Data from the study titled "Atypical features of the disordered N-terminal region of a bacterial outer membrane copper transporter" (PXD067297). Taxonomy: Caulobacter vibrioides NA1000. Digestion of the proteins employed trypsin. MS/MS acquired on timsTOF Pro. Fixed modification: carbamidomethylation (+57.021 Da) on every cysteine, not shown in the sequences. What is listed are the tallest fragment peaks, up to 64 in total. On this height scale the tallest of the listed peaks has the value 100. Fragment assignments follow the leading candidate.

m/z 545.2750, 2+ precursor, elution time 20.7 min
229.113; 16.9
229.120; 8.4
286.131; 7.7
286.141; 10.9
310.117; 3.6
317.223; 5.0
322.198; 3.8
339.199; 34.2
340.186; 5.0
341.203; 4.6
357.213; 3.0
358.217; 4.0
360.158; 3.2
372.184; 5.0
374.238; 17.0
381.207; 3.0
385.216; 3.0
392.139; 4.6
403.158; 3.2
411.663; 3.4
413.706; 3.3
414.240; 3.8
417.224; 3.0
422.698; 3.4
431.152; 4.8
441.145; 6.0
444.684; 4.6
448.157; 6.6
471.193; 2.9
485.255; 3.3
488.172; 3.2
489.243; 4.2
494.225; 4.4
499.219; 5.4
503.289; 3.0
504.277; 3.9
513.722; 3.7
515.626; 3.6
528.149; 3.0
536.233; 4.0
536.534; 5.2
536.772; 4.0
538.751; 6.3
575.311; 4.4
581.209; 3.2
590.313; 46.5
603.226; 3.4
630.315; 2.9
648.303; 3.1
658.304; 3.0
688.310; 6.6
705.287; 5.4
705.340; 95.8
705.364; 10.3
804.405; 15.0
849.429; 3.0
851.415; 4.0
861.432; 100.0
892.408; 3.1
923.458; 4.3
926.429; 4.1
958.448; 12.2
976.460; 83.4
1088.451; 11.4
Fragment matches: 317.223 is y3 | 374.238 is y4 | 503.289 is y5 | 590.313 is y6 | 705.340 is y7 | 804.405 is y8 | 861.432 is y9 | 976.460 is y10 | 229.120 is b2 | 286.141 is b3 | 357.213 is y4-NH3 | 688.310 is y7-NH3 | 422.698 is y9-NH3++ | 958.448 is y10-H2O | 536.772 is parent-NH3++
Suggested sequence: LDGVDSEGGLK
Confidence: 99%
PTMs: none | Elemental formula: C45H76N12O19 | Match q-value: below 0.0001 | Species: Caulobacter vibrioides | Precursor neutral mass: 1088.535 Da | Residues the ladder does not order: G9-K11